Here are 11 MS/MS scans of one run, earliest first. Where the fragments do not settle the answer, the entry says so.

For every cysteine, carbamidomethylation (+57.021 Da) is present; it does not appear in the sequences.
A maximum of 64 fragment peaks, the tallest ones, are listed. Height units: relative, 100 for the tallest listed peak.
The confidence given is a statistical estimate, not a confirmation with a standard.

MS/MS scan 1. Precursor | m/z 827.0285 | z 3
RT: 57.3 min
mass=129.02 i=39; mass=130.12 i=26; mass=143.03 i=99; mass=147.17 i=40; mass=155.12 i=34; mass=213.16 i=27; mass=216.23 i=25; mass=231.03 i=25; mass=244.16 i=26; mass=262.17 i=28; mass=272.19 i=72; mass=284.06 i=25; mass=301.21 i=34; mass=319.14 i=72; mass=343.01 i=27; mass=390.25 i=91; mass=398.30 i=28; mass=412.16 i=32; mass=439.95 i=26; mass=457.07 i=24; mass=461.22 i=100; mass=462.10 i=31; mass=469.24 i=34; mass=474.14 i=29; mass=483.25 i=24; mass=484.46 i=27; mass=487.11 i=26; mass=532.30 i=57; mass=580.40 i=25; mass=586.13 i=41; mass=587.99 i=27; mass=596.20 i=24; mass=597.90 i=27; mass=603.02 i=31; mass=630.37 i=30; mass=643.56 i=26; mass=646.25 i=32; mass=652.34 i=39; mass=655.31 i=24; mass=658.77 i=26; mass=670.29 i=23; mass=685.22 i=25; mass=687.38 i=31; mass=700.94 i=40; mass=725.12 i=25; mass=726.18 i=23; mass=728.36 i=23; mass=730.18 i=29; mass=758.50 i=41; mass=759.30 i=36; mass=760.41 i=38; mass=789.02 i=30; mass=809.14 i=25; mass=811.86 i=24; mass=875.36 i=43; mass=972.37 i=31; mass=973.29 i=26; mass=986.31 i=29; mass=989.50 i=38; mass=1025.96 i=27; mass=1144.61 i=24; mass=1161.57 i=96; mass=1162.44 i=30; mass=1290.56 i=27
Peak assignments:
147.17,y1 +K
262.17,y2 +D
319.14,y3 +G
390.25,y4 +A
461.22,y5 +A
532.30,y6 +A
760.41,y8 +NN
875.36,y9 +N(deam)
989.50,y10 +N
1161.57,y12 +GD
1290.56,y13 +E
143.03,b2 +AA
272.19,b3 +E
630.37,b7
687.38,b8 +G
758.50,b9 +A
244.16,a3 or y2-18
646.25,y7 or y13^2
462.10,y5 13C
1162.44,y12 13C
Interpretation: AAEAGETGAATSATEGDNN(deam)NNAAAGDK
Est. probability: 0.80
Other contenders: AAEAGETGAATSATEGDNNN(deam)NAAAGDK, probability 0.10; AAEAGETGAATSATEGDN(deam)NNNAAAGDK, probability 0.05
Species: Saccharomyces cerevisiae

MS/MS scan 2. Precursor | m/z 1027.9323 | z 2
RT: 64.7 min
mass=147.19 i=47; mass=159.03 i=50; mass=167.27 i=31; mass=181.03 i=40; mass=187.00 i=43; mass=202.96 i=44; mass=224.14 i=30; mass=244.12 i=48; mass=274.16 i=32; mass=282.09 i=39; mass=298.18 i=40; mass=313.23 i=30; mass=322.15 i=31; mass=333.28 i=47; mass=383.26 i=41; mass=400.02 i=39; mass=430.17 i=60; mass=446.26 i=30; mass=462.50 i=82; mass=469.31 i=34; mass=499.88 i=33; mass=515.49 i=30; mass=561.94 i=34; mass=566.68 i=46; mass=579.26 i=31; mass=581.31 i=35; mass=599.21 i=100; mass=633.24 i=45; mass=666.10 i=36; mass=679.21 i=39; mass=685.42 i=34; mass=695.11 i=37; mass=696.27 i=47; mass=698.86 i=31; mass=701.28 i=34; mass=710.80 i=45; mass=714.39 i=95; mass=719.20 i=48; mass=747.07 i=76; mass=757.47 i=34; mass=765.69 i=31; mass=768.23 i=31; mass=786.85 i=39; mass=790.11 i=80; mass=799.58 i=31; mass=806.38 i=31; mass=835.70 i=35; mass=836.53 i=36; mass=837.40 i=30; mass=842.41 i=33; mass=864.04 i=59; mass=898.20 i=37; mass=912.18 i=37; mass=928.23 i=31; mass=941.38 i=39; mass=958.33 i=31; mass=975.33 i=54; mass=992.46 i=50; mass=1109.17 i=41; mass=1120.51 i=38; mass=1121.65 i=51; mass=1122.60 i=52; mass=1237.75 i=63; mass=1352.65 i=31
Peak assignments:
147.19,y1 +K
333.28,y3 +SV
462.50,y4 +E
599.21,y5 +H
714.39,y6 +D
842.41,y7 +Q
941.38,y8 +V
187.00,b2 +GE
446.26,b5 +DSG
719.20,b8 +SAD
1237.75,y11-98
1352.65,y12-98
701.28,b8-18
159.03,a2
274.16,a3
Interpretation: GEDSGSADVQS(ph)VQDHESVK selected as M+1
Est. probability: 0.95
Mods: phosphorylation on S11
Monoisotopic mass: 2052.8273 Da
Species: Saccharomyces cerevisiae

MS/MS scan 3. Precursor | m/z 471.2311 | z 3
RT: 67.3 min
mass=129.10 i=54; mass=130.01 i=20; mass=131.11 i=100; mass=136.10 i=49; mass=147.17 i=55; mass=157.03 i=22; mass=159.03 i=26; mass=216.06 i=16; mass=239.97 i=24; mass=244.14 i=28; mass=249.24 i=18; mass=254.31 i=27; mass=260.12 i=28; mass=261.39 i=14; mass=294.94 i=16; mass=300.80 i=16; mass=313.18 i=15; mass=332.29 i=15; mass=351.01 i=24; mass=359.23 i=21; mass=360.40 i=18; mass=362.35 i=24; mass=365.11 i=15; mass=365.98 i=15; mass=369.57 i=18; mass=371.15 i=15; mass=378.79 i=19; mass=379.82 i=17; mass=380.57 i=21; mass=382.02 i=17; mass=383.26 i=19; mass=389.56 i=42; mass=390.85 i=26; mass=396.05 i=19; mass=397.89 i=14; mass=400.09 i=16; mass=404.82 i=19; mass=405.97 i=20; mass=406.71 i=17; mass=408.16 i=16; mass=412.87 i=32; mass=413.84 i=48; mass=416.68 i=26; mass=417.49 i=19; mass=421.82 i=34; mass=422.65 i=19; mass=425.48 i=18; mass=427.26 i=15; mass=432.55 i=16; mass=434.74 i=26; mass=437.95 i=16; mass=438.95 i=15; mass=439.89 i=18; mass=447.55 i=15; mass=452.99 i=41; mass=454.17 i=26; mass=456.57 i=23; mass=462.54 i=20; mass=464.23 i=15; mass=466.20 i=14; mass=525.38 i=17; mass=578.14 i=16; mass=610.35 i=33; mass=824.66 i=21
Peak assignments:
147.17,y1 +K
260.12,y2 +L
359.23,y3 +V
610.35,y5 +NH
362.35,y6^2 +I
412.87,y7^2 +T
159.03,b2 +SA
129.10,y1-18
131.11,a2
Interpretation: SAS(ph)SSSTINHVLK selected as M+1
Est. probability: 0.45
Other contenders: SASS(ph)SSTINHVLK selected as M+1, probability 0.20; SASSS(ph)STINHVLK selected as M+1, probability 0.10; S(ph)ASSSSTINHVLK selected as M+1, probability 0.05

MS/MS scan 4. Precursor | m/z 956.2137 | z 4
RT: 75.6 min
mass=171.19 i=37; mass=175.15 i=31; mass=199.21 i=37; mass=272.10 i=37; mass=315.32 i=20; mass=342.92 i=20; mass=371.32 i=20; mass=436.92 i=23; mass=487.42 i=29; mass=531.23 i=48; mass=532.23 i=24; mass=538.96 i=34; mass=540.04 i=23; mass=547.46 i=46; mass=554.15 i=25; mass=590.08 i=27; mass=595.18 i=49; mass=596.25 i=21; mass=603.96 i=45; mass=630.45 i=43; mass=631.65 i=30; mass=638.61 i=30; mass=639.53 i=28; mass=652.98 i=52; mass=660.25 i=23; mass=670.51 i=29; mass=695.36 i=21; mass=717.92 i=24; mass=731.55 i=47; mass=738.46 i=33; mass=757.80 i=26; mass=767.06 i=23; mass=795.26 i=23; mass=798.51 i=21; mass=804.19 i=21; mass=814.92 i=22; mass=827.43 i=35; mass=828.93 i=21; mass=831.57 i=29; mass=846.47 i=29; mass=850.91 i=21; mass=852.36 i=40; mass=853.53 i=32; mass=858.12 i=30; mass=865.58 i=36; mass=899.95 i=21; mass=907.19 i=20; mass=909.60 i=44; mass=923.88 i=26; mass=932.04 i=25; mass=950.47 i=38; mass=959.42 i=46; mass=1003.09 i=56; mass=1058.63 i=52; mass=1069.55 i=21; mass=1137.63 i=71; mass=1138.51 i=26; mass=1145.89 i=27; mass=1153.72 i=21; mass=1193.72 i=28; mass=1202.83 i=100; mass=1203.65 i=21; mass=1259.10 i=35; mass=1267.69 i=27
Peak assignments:
175.15,y1 +R
272.10,y2 +P
531.23,y5 +GTT
630.45,y6 +V
731.55,y7 +T
846.47,y8 +D
1137.63,y11 +GPH
814.92,y16^2
865.58,y17^2 +T
959.42,y19^2 +TS
1202.83,y24^2
1259.10,y25^2 +I
199.21,b2 +VV
950.47,b8
652.98,b12^2
767.06,b14^2 +IN(deam)
1193.72,y24-18^2
738.46,b7-98
547.46,b11-98^2
603.96,b12-98^2
717.92,b14-98^2
171.19,a2
899.95,y18-18^2 or b17-18^2
1003.09,y20^2 or b19^2
1138.51,y11 13C
Interpretation: VVEGKRS(ph)NPGSLIN(deam)GVQSTSTSSSTEGPHDTVGTTPR selected as M+1
Est. probability: 0.90
Mods: phosphorylation on S7 and deamidation on N14
Monoisotopic mass: 3819.7912 Da
Species: Saccharomyces cerevisiae

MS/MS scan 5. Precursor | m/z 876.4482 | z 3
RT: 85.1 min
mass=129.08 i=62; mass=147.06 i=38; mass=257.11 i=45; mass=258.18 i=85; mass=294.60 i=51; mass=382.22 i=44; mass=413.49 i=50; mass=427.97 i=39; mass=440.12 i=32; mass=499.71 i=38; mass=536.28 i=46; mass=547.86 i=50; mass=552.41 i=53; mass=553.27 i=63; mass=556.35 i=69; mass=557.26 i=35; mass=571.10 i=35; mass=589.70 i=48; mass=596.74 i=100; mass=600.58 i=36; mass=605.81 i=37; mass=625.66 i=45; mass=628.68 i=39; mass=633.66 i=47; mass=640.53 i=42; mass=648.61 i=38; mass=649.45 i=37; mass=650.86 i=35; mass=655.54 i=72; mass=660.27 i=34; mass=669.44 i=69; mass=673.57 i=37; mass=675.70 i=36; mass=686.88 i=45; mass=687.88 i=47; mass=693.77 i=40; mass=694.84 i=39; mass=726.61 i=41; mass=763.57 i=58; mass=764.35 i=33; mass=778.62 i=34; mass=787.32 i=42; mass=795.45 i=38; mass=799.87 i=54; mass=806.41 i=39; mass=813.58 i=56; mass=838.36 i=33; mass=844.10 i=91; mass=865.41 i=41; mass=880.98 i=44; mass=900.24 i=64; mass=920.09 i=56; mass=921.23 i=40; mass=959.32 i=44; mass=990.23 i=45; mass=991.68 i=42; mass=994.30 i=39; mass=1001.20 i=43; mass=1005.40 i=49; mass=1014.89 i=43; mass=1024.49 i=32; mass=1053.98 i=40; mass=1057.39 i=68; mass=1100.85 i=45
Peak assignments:
147.06,y1 +K
673.57,y6
787.32,y7 +N
838.36,y17^2
813.58,b15^2
650.86,b12-98^2
129.08,a1 or y1-18
1100.85,y10 or y21^2
Interpretation: RRIS(ph)TCPSTASTAGVVDNATLIQK selected as M+1
Est. probability: 0.65
Other contenders: RRIST(ph)CPSTASTAGVVDNATLIQK selected as M+1, probability 0.10; RRISTCPS(ph)TASTAGVVDNATLIQK selected as M+1, probability 0.10; RRISTCPST(ph)ASTAGVVDNATLIQK selected as M+1, probability 0.05
Species: Saccharomyces cerevisiae

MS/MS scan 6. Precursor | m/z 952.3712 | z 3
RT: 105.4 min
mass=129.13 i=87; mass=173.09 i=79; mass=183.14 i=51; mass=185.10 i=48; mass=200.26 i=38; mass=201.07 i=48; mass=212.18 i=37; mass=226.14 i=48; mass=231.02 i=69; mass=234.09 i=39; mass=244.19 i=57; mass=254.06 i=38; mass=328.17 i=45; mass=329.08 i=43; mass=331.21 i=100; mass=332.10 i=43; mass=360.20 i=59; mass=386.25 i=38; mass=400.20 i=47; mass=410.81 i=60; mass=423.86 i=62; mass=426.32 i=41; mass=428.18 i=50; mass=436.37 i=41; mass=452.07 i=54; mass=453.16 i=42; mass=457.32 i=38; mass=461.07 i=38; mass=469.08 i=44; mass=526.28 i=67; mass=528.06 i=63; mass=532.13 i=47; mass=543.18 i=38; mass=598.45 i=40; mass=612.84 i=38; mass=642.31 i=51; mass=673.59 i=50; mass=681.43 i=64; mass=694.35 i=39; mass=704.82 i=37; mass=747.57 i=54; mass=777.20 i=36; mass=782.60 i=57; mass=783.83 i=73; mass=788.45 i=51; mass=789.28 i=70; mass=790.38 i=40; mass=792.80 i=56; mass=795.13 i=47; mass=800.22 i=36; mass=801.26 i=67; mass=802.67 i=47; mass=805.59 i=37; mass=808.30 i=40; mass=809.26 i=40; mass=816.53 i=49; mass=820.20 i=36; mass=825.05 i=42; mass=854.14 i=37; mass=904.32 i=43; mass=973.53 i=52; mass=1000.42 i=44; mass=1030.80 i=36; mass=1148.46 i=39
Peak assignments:
234.09,y2 +SK
331.21,y3 +P
642.31,y6 +GSS(ph)
789.28,y7 +F
904.32,y8 +D
1148.46,y10 +DE
747.57,y13^2 +DDD
201.07,b2 +EA
681.43,b14^2
854.14,b17^2 +DDD
129.13,y1-18
173.09,a2
790.38,y7 13C
Interpretation: EAGSNSSNAISLDDDDDDEDFGSS(ph)PSK selected as M+1
Est. probability: 0.85
Mods: phosphorylation on S24
Monoisotopic mass: 2853.0622 Da
Species: Saccharomyces cerevisiae

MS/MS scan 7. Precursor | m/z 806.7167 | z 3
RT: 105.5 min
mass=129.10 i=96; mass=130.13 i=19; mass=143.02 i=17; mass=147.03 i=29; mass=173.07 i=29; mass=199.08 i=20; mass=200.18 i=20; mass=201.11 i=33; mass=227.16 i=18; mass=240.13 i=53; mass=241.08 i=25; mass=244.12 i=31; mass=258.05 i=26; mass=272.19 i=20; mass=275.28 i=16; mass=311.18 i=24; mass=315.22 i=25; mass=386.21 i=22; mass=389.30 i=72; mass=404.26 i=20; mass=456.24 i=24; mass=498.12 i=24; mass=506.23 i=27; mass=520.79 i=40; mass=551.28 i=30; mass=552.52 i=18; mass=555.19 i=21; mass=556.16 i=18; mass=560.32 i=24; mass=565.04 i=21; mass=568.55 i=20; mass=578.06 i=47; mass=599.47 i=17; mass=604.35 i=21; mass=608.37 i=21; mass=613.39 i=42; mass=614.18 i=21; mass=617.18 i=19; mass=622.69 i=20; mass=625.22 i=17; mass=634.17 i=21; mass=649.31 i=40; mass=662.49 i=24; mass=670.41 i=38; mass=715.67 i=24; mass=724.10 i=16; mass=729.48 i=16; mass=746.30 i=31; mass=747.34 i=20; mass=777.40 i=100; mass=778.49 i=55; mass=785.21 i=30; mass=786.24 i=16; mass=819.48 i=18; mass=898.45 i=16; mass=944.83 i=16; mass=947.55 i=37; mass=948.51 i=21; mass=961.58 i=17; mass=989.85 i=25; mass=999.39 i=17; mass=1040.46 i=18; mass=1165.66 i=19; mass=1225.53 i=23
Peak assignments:
147.03,y1 +K
404.26,y3 +TR
551.28,y4 +F
777.40,y6 +PE
947.55,y8 +GI
1165.66,y10 +AF
456.24,b4
555.19,b5 +V
670.41,b6 +D
785.21,b7 +D
662.49,b12^2
386.21,y3-18
1040.46,b10-98
520.79,b10-98^2
578.06,b11-98^2
1225.53,b12-98
613.39,b12-98^2
258.05,a2
129.10,a1 or y1-18
389.30,y10^3 or y6^2
778.49,y6 13C
786.24,b7 13C
948.51,y8 13C
Interpretation: REAVVDDGS(ph)ENAFGIPEFTRK selected as M+1
Est. probability: 0.99
Mods: phosphorylation on S9
Monoisotopic mass: 2416.1060 Da
Species: Saccharomyces cerevisiae

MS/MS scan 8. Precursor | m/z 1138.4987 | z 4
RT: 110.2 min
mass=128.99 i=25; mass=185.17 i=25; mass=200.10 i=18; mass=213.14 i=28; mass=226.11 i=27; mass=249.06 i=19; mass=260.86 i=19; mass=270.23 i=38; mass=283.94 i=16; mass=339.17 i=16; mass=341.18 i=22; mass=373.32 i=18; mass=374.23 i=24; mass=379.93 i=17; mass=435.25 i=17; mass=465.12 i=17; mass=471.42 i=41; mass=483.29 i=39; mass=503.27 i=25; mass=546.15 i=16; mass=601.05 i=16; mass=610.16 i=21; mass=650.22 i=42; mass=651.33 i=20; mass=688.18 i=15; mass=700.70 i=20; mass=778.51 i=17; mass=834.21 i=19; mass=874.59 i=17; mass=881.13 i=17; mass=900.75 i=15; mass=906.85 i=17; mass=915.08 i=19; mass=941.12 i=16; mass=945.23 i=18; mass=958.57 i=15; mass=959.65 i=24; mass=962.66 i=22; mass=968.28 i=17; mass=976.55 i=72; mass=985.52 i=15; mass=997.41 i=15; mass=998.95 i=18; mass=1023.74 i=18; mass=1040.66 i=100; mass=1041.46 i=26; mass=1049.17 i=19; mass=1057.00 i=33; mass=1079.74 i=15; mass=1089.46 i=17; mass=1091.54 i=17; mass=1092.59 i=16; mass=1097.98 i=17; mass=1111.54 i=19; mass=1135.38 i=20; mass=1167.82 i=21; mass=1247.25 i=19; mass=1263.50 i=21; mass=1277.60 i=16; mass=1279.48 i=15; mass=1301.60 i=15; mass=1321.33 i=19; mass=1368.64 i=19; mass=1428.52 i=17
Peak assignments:
374.23,y3 +NLK
503.27,y4 +E
650.22,y5 +F
778.51,y6 +Q
976.55,y8 +PT
1091.54,y9 +D
1277.60,y11 +AD
874.59,y15^2
435.25,b4
906.85,b15^2
958.57,y8-18
270.23,b3-18
651.33,y5 13C
Interpretation: SSIM(ox)TS(ph)NDDFKPTYEDEESRSLSSQNIDADDPTQFENLK selected as M+1
Est. probability: 0.15
Other contenders: SSIM(ox)TSNDDFKPT(ph)YEDEESRSLSSQNIDADDPTQFENLK selected as M+1, probability 0.10; SSIM(ox)TSNDDFKPTYEDEESRS(ph)LSSQNIDADDPTQFENLK selected as M+1, probability 0.10; S(ph)SIM(ox)TSNDDFKPTYEDEESRSLSSQNIDADDPTQFENLK selected as M+1, probability 0.10

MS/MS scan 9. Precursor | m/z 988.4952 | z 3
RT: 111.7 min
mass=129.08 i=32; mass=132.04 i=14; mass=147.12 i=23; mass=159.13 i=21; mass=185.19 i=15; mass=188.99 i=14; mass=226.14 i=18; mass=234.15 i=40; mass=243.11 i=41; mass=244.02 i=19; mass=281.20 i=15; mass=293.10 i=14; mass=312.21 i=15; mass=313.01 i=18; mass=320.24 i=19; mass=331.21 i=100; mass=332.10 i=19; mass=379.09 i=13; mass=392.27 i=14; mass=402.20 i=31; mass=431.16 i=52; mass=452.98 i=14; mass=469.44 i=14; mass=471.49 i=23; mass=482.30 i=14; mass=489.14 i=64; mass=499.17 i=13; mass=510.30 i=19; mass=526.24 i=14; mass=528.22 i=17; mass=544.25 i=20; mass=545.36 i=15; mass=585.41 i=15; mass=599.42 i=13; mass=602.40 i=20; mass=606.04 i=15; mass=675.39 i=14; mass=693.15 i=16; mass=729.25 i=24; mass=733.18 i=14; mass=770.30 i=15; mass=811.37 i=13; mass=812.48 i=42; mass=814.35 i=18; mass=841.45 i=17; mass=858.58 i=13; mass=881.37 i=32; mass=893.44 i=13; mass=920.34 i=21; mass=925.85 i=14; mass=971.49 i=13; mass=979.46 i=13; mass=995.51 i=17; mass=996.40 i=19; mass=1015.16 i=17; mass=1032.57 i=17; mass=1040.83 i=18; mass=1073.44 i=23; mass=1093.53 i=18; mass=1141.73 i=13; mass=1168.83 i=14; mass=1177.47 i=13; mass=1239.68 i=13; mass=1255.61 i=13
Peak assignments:
147.12,y1 +K
234.15,y2 +S
331.21,y3 +P
402.20,y4 +A
489.14,y5 +S
602.40,y6 +L
812.48,y8 +PL
979.46,y9 +S(ph)
1093.53,y10 +N
1032.57,y18^2
188.99,b2 +TS
431.16,b4 +NQ
544.25,b5 +I
1255.61,b12
693.15,b13^2 +E
129.08,y1-18
995.51,y10-98
526.24,b5-18
996.40,b10-18
881.37,b9-18 or y9-98
Interpretation: TSNQIALGNDKIEEINENS(ph)PLLSAPSK selected as M+1
Est. probability: 0.98
Mods: phosphorylation on S19
Monoisotopic mass: 2961.4332 Da
Species: Saccharomyces cerevisiae

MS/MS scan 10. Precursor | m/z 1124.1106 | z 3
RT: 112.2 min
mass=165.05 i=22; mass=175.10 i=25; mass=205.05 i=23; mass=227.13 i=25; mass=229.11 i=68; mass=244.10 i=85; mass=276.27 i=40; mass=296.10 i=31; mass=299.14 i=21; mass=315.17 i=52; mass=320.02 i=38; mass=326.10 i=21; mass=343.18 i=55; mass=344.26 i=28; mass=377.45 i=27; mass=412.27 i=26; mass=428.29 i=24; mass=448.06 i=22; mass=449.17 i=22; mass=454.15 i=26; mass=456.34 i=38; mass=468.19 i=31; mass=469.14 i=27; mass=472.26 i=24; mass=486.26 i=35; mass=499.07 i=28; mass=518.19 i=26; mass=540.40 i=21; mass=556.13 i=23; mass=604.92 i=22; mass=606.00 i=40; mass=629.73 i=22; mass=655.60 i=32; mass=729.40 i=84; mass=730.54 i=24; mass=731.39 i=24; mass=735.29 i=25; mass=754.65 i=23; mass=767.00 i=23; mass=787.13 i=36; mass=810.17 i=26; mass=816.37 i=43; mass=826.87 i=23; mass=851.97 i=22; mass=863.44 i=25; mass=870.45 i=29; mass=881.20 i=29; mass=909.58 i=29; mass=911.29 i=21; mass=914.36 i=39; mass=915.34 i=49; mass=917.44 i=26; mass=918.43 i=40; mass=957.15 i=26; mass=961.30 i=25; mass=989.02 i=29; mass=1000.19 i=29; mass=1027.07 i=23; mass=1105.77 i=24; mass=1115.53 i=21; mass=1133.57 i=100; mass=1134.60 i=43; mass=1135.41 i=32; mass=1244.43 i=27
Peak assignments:
244.10,y2 +PK
315.17,y3 +A
729.40,y7
816.37,y8 +S
917.44,y9 +T
1133.57,y11 +SE
229.11,b2 +NN
343.18,b3 +N
456.34,b4 +I
227.13,y2-17
1115.53,y11-18
326.10,b3-17
730.54,y7 13C
1134.60,y11 13C
Interpretation: NNNINS(ph)NSDDDDDEFGDFQSETSPDTTAPK selected as M+1
Est. probability: 0.50
Other contenders: NNNINSNS(ph)DDDDDEFGDFQSETSPDTTAPK selected as M+1, probability 0.35; NNNINSNSDDDDDEFGDFQS(ph)ETSPDTTAPK selected as M+1, probability 0.05
Species: Saccharomyces cerevisiae

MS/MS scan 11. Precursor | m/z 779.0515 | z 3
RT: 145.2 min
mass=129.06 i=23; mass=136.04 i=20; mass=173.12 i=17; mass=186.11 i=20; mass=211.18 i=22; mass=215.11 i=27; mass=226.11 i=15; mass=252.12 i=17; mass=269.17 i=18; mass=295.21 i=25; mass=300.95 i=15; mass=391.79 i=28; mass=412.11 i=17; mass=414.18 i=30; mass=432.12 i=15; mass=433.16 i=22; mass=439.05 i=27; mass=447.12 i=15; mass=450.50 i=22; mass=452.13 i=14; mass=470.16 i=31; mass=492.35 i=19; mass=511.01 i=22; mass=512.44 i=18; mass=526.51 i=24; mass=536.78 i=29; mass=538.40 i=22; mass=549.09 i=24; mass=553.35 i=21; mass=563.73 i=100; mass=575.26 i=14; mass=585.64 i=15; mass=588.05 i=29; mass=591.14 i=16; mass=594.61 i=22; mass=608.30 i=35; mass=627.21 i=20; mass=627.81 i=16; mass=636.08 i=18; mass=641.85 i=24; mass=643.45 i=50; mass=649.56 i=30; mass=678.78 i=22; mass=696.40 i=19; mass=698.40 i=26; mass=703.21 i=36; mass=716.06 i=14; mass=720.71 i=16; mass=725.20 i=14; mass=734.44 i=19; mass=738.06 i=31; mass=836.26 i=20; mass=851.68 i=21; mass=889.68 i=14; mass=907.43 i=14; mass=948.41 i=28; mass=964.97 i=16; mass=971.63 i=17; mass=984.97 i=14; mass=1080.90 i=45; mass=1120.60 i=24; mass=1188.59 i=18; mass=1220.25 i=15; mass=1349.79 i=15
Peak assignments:
549.09,y4
636.08,y5 +S
836.26,y7 +VT
907.43,y8 +A
1120.60,y11 +AAA
211.18,b2 +LP
971.63,b10
643.45,b14^2
678.78,b15^2 +A
1080.90,b23^2
594.61,b14-98^2
Interpretation: LPPVSS(ph)PAAATAAAAAAVTSEMNR selected as M+1
Est. probability: 0.60
Other contenders: LPPVS(ph)SPAAATAAAAAAVTSEMNR selected as M+1, probability 0.20

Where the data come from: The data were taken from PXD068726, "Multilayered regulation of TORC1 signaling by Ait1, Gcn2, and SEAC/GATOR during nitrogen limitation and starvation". The sample analysed here came from Saccharomyces cerevisiae. Proteolysis was carried out with trypsin. Instrument used: Orbitrap Fusion Lumos. Fragment m/z values are accurate only to about 0.5.